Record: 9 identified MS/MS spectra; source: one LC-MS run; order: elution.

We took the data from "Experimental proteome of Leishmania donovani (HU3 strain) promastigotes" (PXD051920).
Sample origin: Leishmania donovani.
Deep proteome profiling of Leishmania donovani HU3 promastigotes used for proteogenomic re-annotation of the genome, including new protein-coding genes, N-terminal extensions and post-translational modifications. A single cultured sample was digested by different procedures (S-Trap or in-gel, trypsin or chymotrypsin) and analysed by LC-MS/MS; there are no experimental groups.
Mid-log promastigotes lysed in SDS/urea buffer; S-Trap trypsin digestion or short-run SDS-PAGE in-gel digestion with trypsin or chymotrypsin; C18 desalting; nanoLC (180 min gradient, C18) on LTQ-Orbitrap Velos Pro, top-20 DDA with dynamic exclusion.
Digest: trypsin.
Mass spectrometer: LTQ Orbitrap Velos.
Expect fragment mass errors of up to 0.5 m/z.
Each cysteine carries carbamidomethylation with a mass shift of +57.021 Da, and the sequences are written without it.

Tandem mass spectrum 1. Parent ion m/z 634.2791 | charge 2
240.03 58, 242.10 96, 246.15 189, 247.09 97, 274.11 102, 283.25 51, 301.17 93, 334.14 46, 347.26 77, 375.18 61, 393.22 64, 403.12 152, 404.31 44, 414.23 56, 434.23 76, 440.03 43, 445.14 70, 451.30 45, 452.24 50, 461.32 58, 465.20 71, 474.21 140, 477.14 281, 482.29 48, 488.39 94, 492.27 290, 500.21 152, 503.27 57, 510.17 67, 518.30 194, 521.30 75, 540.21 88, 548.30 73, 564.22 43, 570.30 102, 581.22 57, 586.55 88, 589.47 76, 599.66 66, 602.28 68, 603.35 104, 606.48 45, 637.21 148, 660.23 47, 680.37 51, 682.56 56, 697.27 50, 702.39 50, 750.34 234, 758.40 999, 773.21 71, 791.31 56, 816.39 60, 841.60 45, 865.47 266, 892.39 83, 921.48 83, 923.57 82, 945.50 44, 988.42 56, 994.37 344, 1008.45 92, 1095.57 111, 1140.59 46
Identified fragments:
477.14 y4
637.21 y5 +C
750.34 y6 +L
865.47 y7 +D
994.37 y8 +E
274.11 b2 +CL
403.12 b3 +E
518.30 b4 +D
791.31 b6 +LC
892.39 b7 +T
500.21 b4-H2O
773.21 b6-H2O
988.42 b8-H2O
246.15 a2
375.18 a3
404.31 b3 isotope
Peptide matches:
1. CLEDLCTNSR (firm)
Mass error: +8.2 ppm; Explained intensity: 35%; Backbone bonds with an ion: 6 of 9; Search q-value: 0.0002

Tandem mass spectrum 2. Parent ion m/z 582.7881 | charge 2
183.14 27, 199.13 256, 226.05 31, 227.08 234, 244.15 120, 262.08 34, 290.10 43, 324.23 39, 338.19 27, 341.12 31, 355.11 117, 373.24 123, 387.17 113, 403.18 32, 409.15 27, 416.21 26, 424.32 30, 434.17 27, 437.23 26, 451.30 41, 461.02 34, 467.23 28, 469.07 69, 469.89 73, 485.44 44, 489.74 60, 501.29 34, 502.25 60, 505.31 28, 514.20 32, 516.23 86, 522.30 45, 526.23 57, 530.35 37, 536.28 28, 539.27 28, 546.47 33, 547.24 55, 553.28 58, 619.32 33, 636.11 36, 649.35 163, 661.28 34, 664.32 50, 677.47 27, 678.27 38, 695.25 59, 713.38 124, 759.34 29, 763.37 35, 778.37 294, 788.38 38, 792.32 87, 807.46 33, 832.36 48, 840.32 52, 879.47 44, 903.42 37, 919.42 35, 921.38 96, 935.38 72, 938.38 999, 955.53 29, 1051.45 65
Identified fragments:
244.15 y2 +PK
373.24 y3 +E
502.25 y4 +E
649.35 y5 +F
778.37 y6 +E
938.38 y7 +C
1051.45 y8 +L
526.23 y8 2+
387.17 b3 +ILC
516.23 b4 +E
792.32 b6 +FE
921.38 b7 +E
355.11 y3-H2O
903.42 b7-H2O
199.13 a2
227.08 b2 or y2-NH3
Peptide matches:
1. ILCEFEEPK (firm)
Mass error: +7.2 ppm; Explained intensity: 60%; Backbone bonds with an ion: 7 of 8; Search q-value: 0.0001

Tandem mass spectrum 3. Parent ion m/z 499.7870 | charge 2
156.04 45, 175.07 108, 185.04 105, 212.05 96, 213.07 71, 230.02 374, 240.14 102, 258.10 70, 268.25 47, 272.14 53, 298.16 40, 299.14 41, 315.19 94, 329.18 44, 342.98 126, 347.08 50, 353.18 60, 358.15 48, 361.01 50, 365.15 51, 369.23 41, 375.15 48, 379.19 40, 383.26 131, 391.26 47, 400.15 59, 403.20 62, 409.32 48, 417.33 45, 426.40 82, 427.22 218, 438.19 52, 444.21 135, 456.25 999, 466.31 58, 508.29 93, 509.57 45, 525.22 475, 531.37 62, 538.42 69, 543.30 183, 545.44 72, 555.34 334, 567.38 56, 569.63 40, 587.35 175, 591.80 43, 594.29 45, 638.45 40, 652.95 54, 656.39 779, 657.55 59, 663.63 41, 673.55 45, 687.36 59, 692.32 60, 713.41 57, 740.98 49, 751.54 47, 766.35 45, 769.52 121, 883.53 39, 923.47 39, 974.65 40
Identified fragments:
175.07 y1 +R
456.25 y4 +PLA
555.34 y5 +V
656.39 y6 +T
769.52 y7 +L
883.53 y8 +N
230.02 b2 +DN
342.98 b3 +L
444.21 b4 +T
543.30 b5 +V
638.45 y6-H2O
751.54 y7-H2O
212.05 b2-H2O
427.22 b4-NH3
525.22 b5-H2O
315.19 a3
657.55 y6 isotope
Peptide matches:
1. DNLTVPLAR (firm)
Mass error: +3.8 ppm; Explained intensity: 60%; Backbone bonds with an ion: 6 of 8; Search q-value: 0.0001

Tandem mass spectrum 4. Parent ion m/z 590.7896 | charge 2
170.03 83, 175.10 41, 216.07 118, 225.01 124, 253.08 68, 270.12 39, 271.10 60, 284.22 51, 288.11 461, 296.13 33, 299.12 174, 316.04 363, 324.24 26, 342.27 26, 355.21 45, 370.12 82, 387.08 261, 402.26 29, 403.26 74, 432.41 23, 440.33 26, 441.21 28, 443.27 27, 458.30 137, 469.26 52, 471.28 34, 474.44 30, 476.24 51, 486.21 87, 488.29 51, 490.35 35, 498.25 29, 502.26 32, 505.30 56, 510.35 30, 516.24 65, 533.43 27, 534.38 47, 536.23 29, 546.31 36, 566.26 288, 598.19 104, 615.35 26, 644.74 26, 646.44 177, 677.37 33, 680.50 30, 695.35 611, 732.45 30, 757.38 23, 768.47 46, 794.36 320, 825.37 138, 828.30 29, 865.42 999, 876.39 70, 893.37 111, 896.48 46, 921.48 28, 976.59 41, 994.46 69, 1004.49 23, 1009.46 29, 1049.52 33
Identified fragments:
175.10 y1 +R
403.26 y3 +DL
566.26 y4 +Y
695.35 y5 +E
794.36 y6 +V
865.42 y7 +A
994.46 y8 +E
316.04 b2 +WE
387.08 b3 +A
486.21 b4 +V
615.35 b5 +E
893.37 b7 +YD
270.12 y2-H2O
271.10 y2-NH3
677.37 y5-H2O
299.12 b2-NH3
370.12 b3-NH3
598.19 b5-NH3
458.30 a4
288.11 a2 or y2
Peptide matches:
1. WEAVEYDLR (firm)
Mass error: +7.3 ppm; Explained intensity: 68%; Backbone bonds with an ion: 8 of 8; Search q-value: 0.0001

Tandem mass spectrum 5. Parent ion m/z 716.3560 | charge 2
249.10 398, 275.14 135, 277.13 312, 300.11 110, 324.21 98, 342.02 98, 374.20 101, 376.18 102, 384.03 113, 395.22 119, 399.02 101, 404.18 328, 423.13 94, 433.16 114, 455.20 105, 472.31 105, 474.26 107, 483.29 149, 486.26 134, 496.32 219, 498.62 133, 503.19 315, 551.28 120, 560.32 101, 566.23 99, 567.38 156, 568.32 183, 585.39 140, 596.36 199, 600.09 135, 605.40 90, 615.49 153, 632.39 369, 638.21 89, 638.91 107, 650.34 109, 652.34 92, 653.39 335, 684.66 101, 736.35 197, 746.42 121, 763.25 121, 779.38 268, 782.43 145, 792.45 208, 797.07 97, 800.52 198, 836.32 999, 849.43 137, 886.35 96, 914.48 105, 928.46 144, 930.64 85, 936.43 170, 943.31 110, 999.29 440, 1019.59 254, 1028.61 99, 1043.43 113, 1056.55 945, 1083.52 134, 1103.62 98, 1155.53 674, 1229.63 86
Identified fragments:
404.18 y3 +NDR
503.19 y4 +V
632.39 y5 +E
779.38 y6 +F
836.32 y7 +G
999.29 y8 +Y
1056.55 y9 +G
1155.53 y10 +V
277.13 b2 +YI
376.18 b3 +V
433.16 b4 +G
596.36 b5 +Y
653.39 b6 +G
800.52 b7 +F
1028.61 b9 +EV
486.26 y4-NH3
782.43 b7-H2O
249.10 a2
568.32 a5
Peptide matches:
1. YIVGYGFEVNDR (firm)
Mass error: +10.1 ppm; Explained intensity: 54%; Backbone bonds with an ion: 8 of 11; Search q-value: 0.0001

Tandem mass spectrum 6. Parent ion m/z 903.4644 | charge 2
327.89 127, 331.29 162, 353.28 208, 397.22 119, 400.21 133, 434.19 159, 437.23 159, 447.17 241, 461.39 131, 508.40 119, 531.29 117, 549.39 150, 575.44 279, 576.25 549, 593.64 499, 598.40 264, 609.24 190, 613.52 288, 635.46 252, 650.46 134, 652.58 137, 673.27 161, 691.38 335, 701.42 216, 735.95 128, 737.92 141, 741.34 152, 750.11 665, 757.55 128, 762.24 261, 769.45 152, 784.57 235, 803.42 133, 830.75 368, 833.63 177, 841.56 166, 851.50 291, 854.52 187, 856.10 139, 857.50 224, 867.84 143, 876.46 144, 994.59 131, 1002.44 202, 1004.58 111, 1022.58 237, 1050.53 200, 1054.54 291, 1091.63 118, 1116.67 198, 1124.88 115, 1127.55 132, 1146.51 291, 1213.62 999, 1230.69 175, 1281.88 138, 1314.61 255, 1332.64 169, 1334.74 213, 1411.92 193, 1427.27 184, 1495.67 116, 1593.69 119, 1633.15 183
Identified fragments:
447.17 y4
576.25 y5 +E
691.38 y6 +D
762.24 y7 +A
1116.67 y11
1213.62 y12 +P
1314.61 y13 +T
803.42 b7
1230.69 b12
673.27 b6-NH3 or y6-H2O
Peptide matches:
1. YTLNTPLLGAADEGSQR (firm)
Mass error: +10.4 ppm; Explained intensity: 24%; Backbone bonds with an ion: 8 of 16; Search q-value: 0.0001

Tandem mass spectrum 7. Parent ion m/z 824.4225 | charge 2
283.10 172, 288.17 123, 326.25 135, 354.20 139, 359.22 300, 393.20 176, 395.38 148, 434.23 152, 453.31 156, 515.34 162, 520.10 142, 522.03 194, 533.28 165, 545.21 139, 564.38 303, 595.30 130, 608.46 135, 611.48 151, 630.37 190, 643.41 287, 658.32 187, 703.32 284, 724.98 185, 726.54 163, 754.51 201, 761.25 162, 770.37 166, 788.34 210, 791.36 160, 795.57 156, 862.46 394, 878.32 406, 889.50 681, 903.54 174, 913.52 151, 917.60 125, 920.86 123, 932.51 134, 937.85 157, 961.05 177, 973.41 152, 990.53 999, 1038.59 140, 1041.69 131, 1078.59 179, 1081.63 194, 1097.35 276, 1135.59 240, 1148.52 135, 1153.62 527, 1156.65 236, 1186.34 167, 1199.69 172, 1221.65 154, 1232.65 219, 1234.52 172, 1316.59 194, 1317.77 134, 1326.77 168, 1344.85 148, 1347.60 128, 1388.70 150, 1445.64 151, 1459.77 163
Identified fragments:
434.23 y4
533.28 y5 +V
703.32 y7 +AV
889.50 y9 +GE
990.53 y10 +T
1153.62 y11 +Y
1316.59 y12 +Y
658.32 b5
288.17 y3-NH3
1135.59 y11-H2O
630.37 a5
1317.77 y12 isotope
Peptide matches:
1. AIFYYTGEAVVETGK (firm)
Mass error: +6.8 ppm; Explained intensity: 29%; Backbone bonds with an ion: 7 of 14; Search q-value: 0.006

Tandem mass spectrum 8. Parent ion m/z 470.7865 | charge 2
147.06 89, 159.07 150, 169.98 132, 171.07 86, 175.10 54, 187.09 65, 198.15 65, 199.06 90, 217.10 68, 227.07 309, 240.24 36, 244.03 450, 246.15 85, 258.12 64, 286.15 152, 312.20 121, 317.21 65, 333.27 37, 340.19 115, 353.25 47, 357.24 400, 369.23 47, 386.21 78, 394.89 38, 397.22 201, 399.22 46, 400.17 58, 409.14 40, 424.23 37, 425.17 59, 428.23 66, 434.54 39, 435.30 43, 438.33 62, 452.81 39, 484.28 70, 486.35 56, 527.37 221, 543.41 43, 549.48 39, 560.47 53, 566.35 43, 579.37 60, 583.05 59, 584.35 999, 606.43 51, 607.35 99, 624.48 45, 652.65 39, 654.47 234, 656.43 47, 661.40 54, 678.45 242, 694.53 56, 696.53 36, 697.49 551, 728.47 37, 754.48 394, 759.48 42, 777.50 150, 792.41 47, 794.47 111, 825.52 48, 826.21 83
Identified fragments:
147.06 y1 +K
246.15 y2 +V
317.21 y3 +A
527.37 y5 +PI
584.35 y6 +G
697.49 y7 +L
754.48 y8 +G
244.03 b2 +WG
357.24 b3 +L
624.48 b6 +GPI
794.47 b8 +AV
566.35 y6-H2O
606.43 b6-H2O
386.21 a4
Peptide matches:
1. WGLGPIAVK (firm)
Mass error: +4.5 ppm; Explained intensity: 48%; Backbone bonds with an ion: 7 of 8; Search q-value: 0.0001

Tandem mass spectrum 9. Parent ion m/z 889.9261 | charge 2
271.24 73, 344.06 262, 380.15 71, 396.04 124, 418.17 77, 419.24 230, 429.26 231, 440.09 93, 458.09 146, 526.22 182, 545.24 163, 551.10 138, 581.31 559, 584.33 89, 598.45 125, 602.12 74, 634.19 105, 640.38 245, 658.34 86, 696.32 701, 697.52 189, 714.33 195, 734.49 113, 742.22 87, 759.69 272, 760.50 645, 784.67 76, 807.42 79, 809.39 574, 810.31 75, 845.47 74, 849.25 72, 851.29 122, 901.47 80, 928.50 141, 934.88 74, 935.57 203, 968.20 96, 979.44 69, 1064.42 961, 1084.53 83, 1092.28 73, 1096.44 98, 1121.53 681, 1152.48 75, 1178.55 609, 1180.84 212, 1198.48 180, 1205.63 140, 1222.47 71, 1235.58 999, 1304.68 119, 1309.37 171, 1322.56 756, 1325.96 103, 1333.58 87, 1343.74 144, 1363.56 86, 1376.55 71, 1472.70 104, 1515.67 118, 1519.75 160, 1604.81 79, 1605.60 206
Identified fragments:
418.17 y3 +GWR
581.31 y4 +Y
696.32 y5 +D
809.39 y6 +L
1064.42 y9 +PSA
1121.53 y10 +G
1178.55 y11 +G
1235.58 y12 +G
1322.56 y13 +S
344.06 b3 +LDD
658.34 b7
1198.48 b13
1604.81 b16 +YGW
1304.68 y13-H2O
526.22 b5-H2O
640.38 b7-H2O
429.26 a4
1333.58 a14
697.52 y5 isotope
810.31 y6 isotope
Peptide matches:
1. LDDISGGGPSALDYGWR (firm)
Mass error: +5.9 ppm; Explained intensity: 57%; Backbone bonds with an ion: 11 of 16; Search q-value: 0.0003